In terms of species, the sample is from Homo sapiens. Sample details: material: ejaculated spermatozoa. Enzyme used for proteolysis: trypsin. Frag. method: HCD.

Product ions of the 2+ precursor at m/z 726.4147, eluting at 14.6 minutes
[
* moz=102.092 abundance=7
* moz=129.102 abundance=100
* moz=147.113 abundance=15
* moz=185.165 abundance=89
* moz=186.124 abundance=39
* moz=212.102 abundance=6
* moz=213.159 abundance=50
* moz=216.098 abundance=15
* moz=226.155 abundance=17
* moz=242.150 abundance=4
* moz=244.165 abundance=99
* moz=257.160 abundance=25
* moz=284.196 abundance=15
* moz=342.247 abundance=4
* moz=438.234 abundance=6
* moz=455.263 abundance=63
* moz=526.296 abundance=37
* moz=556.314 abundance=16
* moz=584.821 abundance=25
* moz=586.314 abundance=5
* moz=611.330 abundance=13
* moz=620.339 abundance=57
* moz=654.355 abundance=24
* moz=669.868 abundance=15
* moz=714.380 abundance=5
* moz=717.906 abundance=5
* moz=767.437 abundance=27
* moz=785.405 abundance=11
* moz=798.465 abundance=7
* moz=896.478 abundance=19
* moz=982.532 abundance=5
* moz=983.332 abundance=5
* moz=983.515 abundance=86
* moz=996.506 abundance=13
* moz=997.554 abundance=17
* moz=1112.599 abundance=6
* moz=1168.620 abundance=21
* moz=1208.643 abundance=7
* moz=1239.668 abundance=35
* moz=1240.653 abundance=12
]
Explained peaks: y1+ +K at 147.113 | y2+ +P at 244.165 | y4+ +PN at 455.263 | y5+ +A at 526.296 | y6+ +Q at 654.355 | y7+ +I at 767.437 | y8+ +Q[+0.9840] at 896.478 | y9+ +S at 983.515 | y10++ +K at 556.314 | y11+ +G at 1168.620 | y11++ at 584.821 | y12+ +A at 1239.668 | y12++ at 620.339 | y13++ +V at 669.868 | b2+ +LV at 213.159 | b3+ +A at 284.196 | b8+ at 798.465 | b10+ +QA at 997.554 | b12+ +PN at 1208.643 | y1-H2O+ at 129.102 | y2-H2O+ at 226.155 | y4-NH3+ at 438.234 | y12-H2O++ at 611.330 | a2+ at 185.165 | parent-NH3++ at 717.906 | int GK at 186.124 | int PN at 212.102 | int IQ at 242.150 | int AGK at 257.160
Call: LVAGKSQ[+0.9840]IQAPNPK (99%)
Theoretical neutral mass: 1450.8144 Da
Precursor mass error: +0.3 ppm
Matched intensity: 91%
Protein: Semenogelin-1 (SEMG1, P04279)